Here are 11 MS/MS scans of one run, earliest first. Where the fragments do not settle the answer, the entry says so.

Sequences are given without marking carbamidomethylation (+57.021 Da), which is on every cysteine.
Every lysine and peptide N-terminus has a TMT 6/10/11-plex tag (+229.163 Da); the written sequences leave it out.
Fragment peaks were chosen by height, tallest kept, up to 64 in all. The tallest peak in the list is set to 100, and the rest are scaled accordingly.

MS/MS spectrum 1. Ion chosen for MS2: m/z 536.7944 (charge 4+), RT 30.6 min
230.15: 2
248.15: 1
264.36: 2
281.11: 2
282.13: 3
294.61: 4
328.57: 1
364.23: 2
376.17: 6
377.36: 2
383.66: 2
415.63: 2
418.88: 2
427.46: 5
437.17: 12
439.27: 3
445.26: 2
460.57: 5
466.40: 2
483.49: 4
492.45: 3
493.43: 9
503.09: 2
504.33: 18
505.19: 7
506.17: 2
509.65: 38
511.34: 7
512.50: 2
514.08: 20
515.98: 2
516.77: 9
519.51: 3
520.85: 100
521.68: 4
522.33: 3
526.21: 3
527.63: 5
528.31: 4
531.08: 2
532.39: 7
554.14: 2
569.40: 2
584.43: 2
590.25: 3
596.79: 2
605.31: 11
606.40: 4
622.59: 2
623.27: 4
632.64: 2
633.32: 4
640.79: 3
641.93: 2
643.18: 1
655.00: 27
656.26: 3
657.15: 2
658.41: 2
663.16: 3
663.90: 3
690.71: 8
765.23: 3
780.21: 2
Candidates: unassigned

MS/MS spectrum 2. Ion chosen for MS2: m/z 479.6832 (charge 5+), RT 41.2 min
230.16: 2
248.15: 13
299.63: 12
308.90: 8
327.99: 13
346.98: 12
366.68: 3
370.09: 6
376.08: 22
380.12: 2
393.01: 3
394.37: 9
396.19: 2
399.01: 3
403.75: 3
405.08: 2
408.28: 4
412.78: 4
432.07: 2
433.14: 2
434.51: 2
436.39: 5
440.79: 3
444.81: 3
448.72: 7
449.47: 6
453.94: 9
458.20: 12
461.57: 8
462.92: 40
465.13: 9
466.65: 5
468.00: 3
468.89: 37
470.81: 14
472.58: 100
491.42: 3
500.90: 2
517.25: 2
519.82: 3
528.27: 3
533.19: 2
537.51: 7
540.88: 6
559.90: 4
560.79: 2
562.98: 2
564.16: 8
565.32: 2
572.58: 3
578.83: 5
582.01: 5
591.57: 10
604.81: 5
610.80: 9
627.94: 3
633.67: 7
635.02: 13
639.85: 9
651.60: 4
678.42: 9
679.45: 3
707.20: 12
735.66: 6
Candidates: unidentified

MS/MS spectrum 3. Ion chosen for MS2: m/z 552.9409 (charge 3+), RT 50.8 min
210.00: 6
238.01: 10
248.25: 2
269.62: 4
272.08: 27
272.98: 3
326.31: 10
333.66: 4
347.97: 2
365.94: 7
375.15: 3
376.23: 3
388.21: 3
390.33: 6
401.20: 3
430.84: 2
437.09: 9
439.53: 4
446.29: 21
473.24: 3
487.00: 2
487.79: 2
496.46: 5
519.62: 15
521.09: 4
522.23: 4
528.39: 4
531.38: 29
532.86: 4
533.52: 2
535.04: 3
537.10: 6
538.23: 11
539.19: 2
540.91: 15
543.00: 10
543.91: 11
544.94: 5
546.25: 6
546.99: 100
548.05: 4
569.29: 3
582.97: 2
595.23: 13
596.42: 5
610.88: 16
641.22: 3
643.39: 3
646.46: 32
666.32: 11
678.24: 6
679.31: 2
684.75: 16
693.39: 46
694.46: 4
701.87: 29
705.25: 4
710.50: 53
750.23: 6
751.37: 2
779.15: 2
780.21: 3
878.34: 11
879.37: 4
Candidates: no reliable match

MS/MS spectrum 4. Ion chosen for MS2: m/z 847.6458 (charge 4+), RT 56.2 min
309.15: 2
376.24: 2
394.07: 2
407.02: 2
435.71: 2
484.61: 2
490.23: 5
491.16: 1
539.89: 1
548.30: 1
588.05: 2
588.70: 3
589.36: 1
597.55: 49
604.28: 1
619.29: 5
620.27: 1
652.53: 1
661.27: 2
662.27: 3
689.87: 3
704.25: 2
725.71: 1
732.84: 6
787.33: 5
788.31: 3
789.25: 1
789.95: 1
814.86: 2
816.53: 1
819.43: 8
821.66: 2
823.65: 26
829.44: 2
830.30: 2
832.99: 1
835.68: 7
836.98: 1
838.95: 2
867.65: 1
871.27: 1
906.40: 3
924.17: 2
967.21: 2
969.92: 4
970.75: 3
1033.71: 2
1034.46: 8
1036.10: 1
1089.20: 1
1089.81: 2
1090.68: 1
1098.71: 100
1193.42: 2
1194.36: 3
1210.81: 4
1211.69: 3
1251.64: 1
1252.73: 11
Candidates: not identified

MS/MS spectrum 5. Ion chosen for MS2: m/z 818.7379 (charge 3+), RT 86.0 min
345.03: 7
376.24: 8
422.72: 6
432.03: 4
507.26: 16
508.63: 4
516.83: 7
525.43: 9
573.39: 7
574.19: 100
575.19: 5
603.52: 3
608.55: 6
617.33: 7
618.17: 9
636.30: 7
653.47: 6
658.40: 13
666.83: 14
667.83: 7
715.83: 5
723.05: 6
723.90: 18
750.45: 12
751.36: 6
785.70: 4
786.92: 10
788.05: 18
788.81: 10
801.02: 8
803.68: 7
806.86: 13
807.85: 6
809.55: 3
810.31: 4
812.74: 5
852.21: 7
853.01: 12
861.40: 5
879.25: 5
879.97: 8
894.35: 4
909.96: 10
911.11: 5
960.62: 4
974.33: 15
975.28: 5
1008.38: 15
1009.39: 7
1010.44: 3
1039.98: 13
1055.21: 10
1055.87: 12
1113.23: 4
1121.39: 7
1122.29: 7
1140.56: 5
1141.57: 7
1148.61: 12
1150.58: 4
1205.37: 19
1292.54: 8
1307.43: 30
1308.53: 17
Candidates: unassigned

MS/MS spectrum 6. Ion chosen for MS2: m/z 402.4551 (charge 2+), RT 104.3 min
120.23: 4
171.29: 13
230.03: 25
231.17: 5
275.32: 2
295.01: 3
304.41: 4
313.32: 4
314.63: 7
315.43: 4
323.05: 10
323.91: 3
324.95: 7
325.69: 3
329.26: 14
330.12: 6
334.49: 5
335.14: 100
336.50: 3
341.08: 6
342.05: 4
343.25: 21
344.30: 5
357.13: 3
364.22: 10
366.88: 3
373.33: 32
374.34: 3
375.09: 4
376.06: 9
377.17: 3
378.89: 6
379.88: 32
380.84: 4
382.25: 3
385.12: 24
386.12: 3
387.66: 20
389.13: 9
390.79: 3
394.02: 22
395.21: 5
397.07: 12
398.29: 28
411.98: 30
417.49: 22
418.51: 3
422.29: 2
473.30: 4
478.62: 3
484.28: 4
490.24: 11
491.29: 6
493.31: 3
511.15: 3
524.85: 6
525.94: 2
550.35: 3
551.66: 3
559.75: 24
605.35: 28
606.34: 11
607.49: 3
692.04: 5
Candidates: not identified

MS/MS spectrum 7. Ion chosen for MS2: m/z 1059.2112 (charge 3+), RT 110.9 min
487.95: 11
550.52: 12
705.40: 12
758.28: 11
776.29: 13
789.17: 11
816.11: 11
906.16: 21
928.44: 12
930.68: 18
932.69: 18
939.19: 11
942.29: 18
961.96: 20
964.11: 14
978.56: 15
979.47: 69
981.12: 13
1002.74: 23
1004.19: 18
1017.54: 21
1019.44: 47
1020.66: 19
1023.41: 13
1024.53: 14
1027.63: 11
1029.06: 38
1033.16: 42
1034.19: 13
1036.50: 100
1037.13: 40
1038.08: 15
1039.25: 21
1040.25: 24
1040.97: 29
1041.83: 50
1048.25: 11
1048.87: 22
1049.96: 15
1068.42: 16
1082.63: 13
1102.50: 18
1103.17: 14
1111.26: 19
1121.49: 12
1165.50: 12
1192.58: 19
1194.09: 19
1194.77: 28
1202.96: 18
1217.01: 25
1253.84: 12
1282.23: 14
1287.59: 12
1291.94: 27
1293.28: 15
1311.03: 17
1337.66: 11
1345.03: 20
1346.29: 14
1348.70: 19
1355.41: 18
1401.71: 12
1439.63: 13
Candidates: no confident match

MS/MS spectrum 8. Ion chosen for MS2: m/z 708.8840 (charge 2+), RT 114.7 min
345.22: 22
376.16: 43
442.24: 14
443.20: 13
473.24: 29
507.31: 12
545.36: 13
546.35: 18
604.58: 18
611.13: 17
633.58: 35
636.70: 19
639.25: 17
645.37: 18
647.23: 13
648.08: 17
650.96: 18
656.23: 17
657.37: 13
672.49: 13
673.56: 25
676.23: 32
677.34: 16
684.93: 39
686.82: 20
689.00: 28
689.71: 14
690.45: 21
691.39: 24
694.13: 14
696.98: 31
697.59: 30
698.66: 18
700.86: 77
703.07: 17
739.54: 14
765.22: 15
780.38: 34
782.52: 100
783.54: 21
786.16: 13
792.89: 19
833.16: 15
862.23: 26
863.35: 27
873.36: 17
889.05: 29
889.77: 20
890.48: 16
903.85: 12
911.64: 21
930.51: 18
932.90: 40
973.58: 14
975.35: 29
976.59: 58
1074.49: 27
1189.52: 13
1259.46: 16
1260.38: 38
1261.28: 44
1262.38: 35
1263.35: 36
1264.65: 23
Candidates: not identified

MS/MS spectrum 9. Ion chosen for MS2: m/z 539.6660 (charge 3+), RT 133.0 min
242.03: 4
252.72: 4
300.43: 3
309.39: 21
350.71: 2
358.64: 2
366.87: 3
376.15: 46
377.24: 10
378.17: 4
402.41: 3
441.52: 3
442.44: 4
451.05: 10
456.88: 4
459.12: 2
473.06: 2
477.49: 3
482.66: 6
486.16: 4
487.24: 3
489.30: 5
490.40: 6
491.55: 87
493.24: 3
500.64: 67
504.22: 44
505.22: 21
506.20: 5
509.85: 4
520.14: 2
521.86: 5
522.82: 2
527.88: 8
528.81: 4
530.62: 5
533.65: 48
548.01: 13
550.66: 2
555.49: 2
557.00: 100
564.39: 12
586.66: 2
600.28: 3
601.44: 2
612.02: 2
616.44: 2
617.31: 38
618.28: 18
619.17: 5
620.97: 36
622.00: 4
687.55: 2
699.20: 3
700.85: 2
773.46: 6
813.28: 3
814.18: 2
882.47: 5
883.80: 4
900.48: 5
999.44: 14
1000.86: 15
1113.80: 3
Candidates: not identified

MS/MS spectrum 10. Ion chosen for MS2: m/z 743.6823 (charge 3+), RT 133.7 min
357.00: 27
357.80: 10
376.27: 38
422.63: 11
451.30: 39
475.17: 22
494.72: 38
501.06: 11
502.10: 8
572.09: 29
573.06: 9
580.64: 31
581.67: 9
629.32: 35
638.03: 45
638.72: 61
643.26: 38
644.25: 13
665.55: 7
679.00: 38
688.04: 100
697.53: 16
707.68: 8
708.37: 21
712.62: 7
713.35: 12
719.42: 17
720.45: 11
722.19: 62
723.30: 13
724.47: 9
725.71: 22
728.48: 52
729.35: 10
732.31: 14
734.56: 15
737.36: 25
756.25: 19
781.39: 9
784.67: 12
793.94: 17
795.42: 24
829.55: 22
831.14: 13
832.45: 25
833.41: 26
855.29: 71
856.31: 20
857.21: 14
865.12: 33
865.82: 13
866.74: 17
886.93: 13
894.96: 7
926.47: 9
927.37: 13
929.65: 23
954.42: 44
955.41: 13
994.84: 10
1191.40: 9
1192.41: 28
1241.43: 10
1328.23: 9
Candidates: unknown

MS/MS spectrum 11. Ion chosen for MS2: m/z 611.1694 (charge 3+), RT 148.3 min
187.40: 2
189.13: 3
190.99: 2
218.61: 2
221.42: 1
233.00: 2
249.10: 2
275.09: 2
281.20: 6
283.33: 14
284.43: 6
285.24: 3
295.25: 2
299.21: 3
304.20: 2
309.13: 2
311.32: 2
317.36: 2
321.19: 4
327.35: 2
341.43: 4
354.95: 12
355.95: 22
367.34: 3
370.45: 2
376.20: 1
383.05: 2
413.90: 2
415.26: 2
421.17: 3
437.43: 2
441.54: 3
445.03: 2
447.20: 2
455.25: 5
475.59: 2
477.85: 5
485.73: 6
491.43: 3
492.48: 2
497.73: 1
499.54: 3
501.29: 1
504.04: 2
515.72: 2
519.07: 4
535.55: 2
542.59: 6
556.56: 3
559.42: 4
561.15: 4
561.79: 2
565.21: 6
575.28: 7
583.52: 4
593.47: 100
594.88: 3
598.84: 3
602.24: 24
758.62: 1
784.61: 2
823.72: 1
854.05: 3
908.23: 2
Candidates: unidentified

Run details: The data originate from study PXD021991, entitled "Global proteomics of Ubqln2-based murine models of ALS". Organisms in this study: Homo sapiens and Mus musculus. The sample: material: hippocampus; tmt channels: Ubqln2 knockout and wild type littermates mixed; method: TMT10-plex SPS-MS3, Orbitrap Fusion; fraction: 4. The proteins underwent trypsin digestion. The fragments were produced by CID. MS2 resolution: low (0.5 m/z tolerance).